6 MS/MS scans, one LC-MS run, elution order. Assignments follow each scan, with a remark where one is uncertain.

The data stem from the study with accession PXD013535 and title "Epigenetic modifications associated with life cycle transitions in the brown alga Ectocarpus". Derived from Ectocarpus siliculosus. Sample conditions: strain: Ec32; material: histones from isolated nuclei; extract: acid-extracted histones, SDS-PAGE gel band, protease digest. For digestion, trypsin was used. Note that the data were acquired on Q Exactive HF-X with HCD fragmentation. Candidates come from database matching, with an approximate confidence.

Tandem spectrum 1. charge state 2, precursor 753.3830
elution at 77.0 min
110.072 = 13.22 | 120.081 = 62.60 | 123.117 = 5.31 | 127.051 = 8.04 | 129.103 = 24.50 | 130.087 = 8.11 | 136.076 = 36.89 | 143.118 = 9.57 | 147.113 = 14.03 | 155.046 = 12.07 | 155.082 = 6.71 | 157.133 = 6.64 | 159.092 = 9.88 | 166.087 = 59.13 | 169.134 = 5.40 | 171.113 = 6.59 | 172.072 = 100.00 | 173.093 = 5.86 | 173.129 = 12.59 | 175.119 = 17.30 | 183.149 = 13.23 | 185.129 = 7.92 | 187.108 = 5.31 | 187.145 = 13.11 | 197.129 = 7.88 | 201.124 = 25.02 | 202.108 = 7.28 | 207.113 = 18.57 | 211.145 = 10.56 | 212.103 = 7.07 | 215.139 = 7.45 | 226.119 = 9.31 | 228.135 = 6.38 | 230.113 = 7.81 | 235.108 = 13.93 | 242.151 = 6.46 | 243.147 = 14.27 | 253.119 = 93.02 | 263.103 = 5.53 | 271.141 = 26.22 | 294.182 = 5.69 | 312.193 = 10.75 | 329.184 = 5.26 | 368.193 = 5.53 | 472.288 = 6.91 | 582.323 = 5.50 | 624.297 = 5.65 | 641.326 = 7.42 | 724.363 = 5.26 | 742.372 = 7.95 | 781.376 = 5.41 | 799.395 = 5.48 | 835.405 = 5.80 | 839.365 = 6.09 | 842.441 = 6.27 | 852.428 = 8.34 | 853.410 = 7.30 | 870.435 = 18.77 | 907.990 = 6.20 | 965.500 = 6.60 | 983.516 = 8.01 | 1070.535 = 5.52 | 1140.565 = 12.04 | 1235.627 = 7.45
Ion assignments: 166.087 [y1 +F], 253.119 [y2 +S], 1235.627 [y13], 172.072 [b2 +GN], 271.141 [b3 +V], 368.193 [b4 +P], 582.323 [b6 +LT], 1140.565 [b13], 235.108 [y2-H2O], 155.046 [b2-NH3], 243.147 [a3], 155.082 [AT-H2O internal], 157.133 [AI-CO internal], 169.134 [VP-CO internal], 173.093 [AT internal], 173.129 [IS-CO internal], 183.149 [PL-CO internal], 185.129 [AI internal], 187.145 [LT-CO internal], 197.129 [VP internal], 201.124 [IS internal], 211.145 [PL internal], 212.103 [GAT-H2O internal], 215.139 [LT internal], 230.113 [GAT internal], 242.151 [GAI internal], 294.182 [PLT-H2O internal], 312.193 [PLT internal], 329.184 [GAIS internal], 120.081 [Imm-F]
Top hit: GNVPLTSNGATGAISF
Posterior probability: 90%
PTMs: none
Elemental formula: C65H104N18O23
Mass error: -0.5 ppm
Organism: Ectocarpus siliculosus
Order taken from the database: G1-N2, L5-T6, S7-A13

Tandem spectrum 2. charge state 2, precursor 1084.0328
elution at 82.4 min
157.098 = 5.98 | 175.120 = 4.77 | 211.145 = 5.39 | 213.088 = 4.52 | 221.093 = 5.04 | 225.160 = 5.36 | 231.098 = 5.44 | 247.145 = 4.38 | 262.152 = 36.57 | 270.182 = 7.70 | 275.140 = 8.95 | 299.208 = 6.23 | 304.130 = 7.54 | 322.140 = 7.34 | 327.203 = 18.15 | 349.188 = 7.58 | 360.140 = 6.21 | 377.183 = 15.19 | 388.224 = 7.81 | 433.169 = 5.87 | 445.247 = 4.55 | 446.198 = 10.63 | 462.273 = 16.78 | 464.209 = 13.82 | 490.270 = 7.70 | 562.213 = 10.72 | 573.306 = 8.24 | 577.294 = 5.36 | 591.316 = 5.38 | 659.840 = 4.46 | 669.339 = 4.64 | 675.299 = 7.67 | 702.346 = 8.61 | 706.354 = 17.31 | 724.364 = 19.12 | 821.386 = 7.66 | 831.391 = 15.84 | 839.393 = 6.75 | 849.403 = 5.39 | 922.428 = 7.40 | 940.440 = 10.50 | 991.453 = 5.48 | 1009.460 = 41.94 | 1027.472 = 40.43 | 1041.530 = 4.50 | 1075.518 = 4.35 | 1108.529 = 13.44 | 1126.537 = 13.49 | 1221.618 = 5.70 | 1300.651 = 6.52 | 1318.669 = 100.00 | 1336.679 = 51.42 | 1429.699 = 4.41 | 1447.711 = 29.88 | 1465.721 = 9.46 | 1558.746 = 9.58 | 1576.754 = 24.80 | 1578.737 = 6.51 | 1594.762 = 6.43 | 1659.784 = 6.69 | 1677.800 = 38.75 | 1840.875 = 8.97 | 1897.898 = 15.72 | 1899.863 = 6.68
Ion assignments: 175.120 [y1 +R], 262.152 [y2 +S], 377.183 [y3 +D], 464.209 [y4 +S], 577.294 [y5 +I], 724.364 [y6 +F], 821.386 [y7 +D(-18.01)], 922.428 [y8 +T], 1009.460 [y9 +S], 1108.529 [y10 +V], 1221.618 [y11 +L], 1318.669 [y12 +P], 659.840 [y12^2], 1447.711 [y13 +E], 1576.754 [y14 +E], 1677.800 [y15 +T], 1840.875 [y16 +Y], 1897.898 [y17 +G], 157.098 [b2 +GV], 270.182 [b3 +I], 327.203 [b4 +G], 490.270 [b5 +Y], 591.316 [b6 +T], 849.403 [b8 +EE], 446.198 [y4-H2O], 706.354 [y6-H2O], 991.453 [y9-H2O], 1300.651 [y12-H2O], 1429.699 [y13-H2O], 1558.746 [y14-H2O], 1659.784 [y15-H2O], 940.440 [y17-H2O^2], 573.306 [b6-H2O], 702.346 [b7-H2O], 831.391 [b8-H2O], 1041.530 [b10-H2O], 299.208 [a4], 462.273 [a5], 1075.518 [prec-NH3^2], 211.145 [PL internal], 213.088 [TE-H2O internal], 221.093 [GY internal], 231.098 [TE internal], 304.130 [GYT-H2O internal], 322.140 [GYT internal], 360.140 [TEE internal]
Top hit: GVIGYTEEPLVSTD(-18.01)FISDSR
Posterior probability: 40%
Not ruled out: GVIGYTEEPLVST(-18.01)DFISDSR (prob. 35%); GVIGYTEEPLVS(-18.01)TDFISDSR (prob. 10%)
Organism: Ectocarpus siliculosus

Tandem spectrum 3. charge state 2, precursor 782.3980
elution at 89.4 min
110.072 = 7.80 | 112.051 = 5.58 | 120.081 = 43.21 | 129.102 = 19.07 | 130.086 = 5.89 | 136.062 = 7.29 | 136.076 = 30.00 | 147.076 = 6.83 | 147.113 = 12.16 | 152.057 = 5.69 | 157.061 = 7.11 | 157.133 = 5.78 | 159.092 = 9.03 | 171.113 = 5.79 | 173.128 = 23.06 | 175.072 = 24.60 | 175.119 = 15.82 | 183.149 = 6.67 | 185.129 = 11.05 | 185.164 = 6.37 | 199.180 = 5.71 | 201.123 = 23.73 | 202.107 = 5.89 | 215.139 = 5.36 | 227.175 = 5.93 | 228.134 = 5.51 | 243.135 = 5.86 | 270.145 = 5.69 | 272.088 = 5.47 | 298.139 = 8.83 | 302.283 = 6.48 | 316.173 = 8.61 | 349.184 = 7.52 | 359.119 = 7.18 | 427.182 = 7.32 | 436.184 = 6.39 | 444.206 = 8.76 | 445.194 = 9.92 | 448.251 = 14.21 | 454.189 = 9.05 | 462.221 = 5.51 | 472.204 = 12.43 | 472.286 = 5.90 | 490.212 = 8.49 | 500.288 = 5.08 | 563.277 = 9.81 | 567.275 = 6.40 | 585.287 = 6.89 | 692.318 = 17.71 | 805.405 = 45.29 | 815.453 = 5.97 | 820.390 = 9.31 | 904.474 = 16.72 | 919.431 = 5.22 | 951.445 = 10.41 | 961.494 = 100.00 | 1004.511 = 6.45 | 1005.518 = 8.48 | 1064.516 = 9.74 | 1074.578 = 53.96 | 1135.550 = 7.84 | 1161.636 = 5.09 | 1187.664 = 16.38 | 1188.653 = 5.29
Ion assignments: 175.119 [y1 +R], 349.184 [y3 +SS], 448.251 [y4 +V], 563.277 [y5 +D], 692.318 [y6 +E], 805.405 [y7 +L], 904.474 [y8 +V], 961.494 [y9 +G], 1074.578 [y10 +L], 1187.664 [y11 +I], 175.072 [b2 +SS], 490.212 [b5 +N(+0.98)SI], 157.061 [b2-H2O], 272.088 [b3-H2O], 359.119 [b4-H2O], 472.204 [b5-H2O], 585.287 [b6-H2O], 147.076 [a2], 462.221 [a5], 171.113 [LG internal], 173.128 [SI-CO internal], 199.180 [IL-CO internal], 201.123 [SI internal], 215.139 [LE-CO internal], 227.175 [IL internal], 243.135 [LE internal]
Top hit: SSN(+0.98)SILGVLEDVSSR
Posterior probability: 99%
PTMs: deamidation on N3
Elemental formula: C64H110N18O27
Mass error: +1.7 ppm
Organism: Ectocarpus siliculosus
Order taken from the database: N3-S4

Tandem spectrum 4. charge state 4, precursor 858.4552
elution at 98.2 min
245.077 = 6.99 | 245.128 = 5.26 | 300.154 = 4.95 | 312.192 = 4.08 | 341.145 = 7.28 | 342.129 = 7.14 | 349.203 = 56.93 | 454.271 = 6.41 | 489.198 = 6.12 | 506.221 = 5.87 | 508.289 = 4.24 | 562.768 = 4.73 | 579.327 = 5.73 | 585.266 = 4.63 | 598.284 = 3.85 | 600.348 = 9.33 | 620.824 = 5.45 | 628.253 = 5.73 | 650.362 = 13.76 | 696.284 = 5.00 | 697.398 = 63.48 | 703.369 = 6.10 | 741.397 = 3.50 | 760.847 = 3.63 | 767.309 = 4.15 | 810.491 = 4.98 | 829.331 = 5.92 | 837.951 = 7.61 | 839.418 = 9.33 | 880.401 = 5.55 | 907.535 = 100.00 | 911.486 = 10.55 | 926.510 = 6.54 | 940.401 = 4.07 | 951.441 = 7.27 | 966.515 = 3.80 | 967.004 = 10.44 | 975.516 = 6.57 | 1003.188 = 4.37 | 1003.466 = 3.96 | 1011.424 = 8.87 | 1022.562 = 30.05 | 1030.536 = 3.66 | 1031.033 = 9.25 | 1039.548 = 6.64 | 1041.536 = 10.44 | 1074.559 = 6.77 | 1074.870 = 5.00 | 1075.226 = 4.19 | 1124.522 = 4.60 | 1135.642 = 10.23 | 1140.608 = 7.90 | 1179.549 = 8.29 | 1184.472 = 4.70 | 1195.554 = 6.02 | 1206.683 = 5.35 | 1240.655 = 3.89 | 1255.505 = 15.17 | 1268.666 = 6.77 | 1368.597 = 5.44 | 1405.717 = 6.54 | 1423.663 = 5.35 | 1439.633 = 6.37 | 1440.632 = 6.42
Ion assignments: 508.289 [y4], 579.327 [y5 +A], 650.362 [y6 +A], 926.510 [y8 +YI], 1041.536 [y9 +D], 1140.608 [y10 +V], 1268.666 [y11 +Q], 1405.717 [y12 +H], 703.369 [y12^2], 837.951 [y15^2 +GLV], 911.486 [y16^2 +F], 975.516 [y17^2 +Q], 1039.548 [y18^2 +Q], 312.192 [b3 +LPT], 620.824 [b11^2], 741.397 [b13^2 +LQ], 966.515 [y17-H2O^2], 967.004 [y17-NH3^2], 1030.536 [y18-H2O^2], 1031.033 [y18-NH3^2]
Top hit: LPTLTEKDINDLQQFGLVHQVDYIAASFVR
Posterior probability: 90%
PTMs: none
Elemental formula: C156H244N40O47
Mass error: -0.5 ppm
Organism: Ectocarpus siliculosus
Order taken from the database: L1-T3, L4-D11, G16-V18, Y23-I24, S27-R30

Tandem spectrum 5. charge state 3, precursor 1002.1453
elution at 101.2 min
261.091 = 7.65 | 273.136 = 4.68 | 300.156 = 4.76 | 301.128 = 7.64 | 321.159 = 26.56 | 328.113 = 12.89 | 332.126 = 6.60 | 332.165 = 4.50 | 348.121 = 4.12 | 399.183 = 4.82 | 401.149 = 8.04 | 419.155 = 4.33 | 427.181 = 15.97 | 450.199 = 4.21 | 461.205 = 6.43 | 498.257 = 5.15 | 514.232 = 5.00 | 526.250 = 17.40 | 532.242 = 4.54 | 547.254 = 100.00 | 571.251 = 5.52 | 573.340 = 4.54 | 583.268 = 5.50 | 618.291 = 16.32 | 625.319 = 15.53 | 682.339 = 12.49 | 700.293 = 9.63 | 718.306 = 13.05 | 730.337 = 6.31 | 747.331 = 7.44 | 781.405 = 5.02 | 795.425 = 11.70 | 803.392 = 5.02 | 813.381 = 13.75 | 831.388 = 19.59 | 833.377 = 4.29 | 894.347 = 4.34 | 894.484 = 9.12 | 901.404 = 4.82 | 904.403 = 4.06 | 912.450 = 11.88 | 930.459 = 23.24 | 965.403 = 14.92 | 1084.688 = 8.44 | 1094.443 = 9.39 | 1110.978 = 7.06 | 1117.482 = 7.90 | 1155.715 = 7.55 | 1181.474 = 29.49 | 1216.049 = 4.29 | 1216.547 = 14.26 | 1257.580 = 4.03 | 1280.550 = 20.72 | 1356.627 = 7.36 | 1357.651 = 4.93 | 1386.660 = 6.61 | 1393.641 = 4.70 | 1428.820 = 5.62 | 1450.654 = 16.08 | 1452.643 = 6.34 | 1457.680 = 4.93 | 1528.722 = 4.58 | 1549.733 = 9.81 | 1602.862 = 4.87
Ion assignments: 321.159 [y2 +C(+71.04)K], 450.199 [y3 +E], 547.254 [y4 +P], 618.291 [y5 +A], 747.331 [y6 +E], 965.403 [y8 +AM(+15.99)], 1094.443 [y9 +E], 1181.474 [y10 +S], 1280.550 [y11 +V], 1393.641 [y12 +I], 1450.654 [y13 +G], 1549.733 [y14 +V], 332.165 [b3 +SIM], 461.205 [b4 +E], 532.242 [b5 +A], 718.306 [b7 +GE], 831.388 [b8 +L], 930.459 [b9 +V], 1257.580 [b12 +PDD], 1356.627 [b13 +V], 901.404 [y8-CH4SO], 1117.482 [y10-CH4SO], 1216.547 [y11-CH4SO], 1386.660 [y13-CH4SO], 514.232 [b5-H2O], 571.251 [b6-H2O], 700.293 [b7-H2O], 813.381 [b8-H2O], 912.450 [b9-H2O], 803.392 [a8], 261.091 [ME internal], 300.156 [GEL internal], 328.113 [PDD internal], 332.126 [MEA internal], 348.121 [EAM(+15.99) internal], 401.149 [PEC(+71.04) internal], 419.155 [AM(+15.99)EA internal], 427.181 [VPDD internal], 526.250 [PDDVV internal], 625.319 [PDDVVV internal]
Top hit: SIMEAGELVPDDVVVGIVSEAM(+15.99)EAPEC(+71.04)K
Posterior probability: 75%
Not ruled out: something else (prob. 25%)

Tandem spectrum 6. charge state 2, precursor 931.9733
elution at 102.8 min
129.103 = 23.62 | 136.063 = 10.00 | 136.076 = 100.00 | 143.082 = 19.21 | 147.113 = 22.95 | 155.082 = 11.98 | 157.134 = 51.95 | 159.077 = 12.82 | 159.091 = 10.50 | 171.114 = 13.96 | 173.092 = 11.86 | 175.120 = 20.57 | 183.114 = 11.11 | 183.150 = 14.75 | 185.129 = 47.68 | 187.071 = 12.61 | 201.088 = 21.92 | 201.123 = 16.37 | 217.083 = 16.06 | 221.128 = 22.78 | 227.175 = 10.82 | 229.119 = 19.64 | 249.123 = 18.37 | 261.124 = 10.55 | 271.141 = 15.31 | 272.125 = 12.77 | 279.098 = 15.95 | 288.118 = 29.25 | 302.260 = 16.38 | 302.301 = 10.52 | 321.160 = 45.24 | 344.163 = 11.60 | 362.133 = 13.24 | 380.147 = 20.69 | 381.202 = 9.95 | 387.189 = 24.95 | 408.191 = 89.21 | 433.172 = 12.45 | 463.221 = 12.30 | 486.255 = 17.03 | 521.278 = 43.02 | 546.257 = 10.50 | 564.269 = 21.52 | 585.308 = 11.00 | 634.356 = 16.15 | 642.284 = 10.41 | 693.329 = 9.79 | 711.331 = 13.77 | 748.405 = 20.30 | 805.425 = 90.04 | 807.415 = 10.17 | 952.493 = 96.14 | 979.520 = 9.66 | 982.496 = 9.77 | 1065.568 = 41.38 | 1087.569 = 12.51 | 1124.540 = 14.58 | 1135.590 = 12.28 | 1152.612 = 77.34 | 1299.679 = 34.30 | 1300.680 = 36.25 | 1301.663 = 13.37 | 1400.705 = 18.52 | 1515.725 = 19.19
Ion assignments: 147.113 [y1 +K], 321.160 [y2 +C(+71.04)], 408.191 [y3 +S], 521.278 [y4 +L], 634.356 [y5 +I], 748.405 [y6 +N], 805.425 [y7 +G], 952.493 [y8 +F], 1065.568 [y9 +L], 1152.612 [y10 +S], 1299.679 [y11 +F], 1400.705 [y12 +T], 185.129 [b2 +AL], 463.221 [b4 +YD], 564.269 [b5 +T], 711.331 [b6 +F], 129.103 [y1-H2O], 1135.590 [y10-NH3], 546.257 [b5-H2O], 693.329 [b6-H2O], 157.134 [a2], 183.114 [SL-H2O internal], 201.123 [SL internal], 217.083 [DT internal], 221.128 [TF-CO internal], 227.175 [IL internal], 249.123 [TF internal], 279.098 [YD internal], 362.133 [YDT-H2O internal], 380.147 [YDT internal], 136.076 [Imm-Y], 1300.680 [y11 13C]
Top hit: ALYDTFSLFGNILSC(+71.04)K
Posterior probability: 90%
PTMs: propionamide on C15
Elemental formula: C86H131N19O25S
Mass error: +1.9 ppm
Organism: Ectocarpus siliculosus
Order taken from the database: A1-L2, Y3-D4